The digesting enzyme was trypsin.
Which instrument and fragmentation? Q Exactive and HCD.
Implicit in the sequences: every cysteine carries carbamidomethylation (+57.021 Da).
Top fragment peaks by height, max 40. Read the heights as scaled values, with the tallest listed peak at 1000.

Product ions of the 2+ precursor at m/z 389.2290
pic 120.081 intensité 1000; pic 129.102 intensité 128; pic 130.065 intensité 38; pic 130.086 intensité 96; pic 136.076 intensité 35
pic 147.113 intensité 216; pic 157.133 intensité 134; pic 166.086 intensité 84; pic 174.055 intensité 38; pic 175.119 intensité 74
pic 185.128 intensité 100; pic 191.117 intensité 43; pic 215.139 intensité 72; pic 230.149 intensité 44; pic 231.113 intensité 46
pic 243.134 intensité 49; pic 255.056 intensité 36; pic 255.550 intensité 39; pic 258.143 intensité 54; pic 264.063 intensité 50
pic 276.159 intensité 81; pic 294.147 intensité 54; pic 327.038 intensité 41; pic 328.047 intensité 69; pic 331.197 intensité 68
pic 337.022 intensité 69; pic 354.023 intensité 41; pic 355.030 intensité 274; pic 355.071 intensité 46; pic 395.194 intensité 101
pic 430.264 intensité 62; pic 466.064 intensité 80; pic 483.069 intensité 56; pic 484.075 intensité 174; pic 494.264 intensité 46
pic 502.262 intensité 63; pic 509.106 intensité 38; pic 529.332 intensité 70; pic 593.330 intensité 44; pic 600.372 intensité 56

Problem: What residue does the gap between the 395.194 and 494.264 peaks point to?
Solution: The peaks are 99.070 apart, matching valine (V) with residue mass 99.068.

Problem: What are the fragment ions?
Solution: 147.11 = y1 | 157.13 = a2 | 129.10 = y1-H2O | 395.19 = y3 | 185.13 = b2 | 130.09 = y1-NH3 | 529.33 = y5-CH4SO | 331.20 = y3-CH4SO | 430.26 = y4-CH4SO | 600.37 = y6-CH4SO | 294.15 = y2 | 494.26 = y4 | 593.33 = y5 | 230.15 = y2-CH4SO

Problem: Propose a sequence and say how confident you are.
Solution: LAVVTM[+15.9949]K - 0.90

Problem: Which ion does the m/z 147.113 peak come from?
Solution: The ion at m/z 147.113 is y1, corresponding to the last residue (K), charge 1+.

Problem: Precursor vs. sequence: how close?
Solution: m/z (calc) = 389.2306; error = -4.1 ppm.

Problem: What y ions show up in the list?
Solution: y1, y2, y3, y4 and y5.